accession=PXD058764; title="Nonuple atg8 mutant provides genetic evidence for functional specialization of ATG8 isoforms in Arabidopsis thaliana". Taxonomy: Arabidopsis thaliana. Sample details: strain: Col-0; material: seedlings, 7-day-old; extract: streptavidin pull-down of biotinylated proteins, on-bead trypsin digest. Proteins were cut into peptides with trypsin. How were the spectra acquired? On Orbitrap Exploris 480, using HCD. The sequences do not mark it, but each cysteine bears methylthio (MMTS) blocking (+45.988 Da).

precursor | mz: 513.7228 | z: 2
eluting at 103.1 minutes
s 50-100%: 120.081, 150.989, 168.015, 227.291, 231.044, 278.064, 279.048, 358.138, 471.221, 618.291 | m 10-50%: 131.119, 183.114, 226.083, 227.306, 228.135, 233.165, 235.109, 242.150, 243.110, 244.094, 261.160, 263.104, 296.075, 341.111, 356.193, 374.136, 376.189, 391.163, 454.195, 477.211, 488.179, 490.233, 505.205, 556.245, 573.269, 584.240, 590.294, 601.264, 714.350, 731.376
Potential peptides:
1. LNQDFLQC [confident]
Chemical formula: C43H67N11O14S2
Bonds covered: 6 of 7
Neutral mass: 1025.431 Da
Specificity: one end was not made by the enzyme
Residues whose order the peaks leave open: L1-N2
Annotation:
168.015  y1
296.075  y2
228.135  b2
356.193  b3
471.221  b4
618.291  b5
731.376  b6
278.064  y2-H2O
279.048  y2-NH3
454.195  b4-NH3
601.264  b5-NH3
714.350  b6-NH3
590.294  a5
233.165  int(FL-CO)
235.109  int(DF-CO)
242.150  int(LQ)
243.110  int(NQ)
244.094  int(QD)
261.160  int(FL)
263.104  int(DF)
358.138  int(NQD)
376.189  int(DFL)
391.163  int(QDF)
505.205  int(NQDF)
120.081  F immonium